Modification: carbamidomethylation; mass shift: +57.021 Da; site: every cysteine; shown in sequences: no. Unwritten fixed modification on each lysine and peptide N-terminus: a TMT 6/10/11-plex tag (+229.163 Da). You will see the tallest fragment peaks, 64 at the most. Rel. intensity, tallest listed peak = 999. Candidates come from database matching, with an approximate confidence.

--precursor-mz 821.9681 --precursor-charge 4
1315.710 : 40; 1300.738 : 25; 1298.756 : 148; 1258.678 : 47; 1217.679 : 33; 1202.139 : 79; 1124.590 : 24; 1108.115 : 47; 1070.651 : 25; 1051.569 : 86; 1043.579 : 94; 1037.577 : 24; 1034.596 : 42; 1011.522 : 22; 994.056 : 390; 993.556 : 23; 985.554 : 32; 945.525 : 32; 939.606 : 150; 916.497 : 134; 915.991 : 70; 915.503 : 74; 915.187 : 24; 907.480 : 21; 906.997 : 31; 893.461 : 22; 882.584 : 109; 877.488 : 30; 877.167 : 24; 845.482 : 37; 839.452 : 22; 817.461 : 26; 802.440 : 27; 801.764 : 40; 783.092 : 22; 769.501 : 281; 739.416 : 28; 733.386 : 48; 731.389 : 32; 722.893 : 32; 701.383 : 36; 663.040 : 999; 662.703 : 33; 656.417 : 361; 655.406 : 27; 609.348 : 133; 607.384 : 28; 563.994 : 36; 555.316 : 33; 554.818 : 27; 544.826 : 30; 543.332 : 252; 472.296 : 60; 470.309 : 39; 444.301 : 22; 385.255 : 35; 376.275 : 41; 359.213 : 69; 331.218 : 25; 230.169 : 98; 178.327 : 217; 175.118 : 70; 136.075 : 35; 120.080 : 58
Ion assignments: y1 (175.118); y7 (731.389); y8++ (544.826); y9 (1217.679); y9++ (609.348); y11++ (845.482); y11+++ (563.994); y13++ (945.525); y14++ (994.056); y14+++ (663.040); y15++ (1051.569); y15+++ (701.383); y16++ (1108.115); y18++ (1202.139); y18+++ (801.764); y19++ (1258.678); y19+++ (839.452); b1 (359.213); b2 (472.296); b3 (543.332); b4 (656.417); b5 (769.501); b6 (882.584); b7 (939.606); b8 (1070.651); b10 (1298.756); b15++ (1034.596); b23+++ (1037.577); y14-NH3++ (985.554); a1 (331.218); a2 (444.301); parent-H2O++++ (817.461); tag ion (230.169)
Best match: ELAILLGMLDPAEKDEKGMPVTAR
Confidence in the match: 99%
Modified residues: only the fixed ones
Formula: C137[13C]12H253N32[15N]3O42S2
Error: -1.8 ppm
Bond coverage: 16 of 23
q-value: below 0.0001
Neutral mass: 3283.843 Da
Order taken from the database: A12-E13, K14-D15, G18-A23

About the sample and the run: Material from Homo sapiens was analysed. Digestion: trypsin. Acquisition: HCD on Orbitrap Fusion Lumos.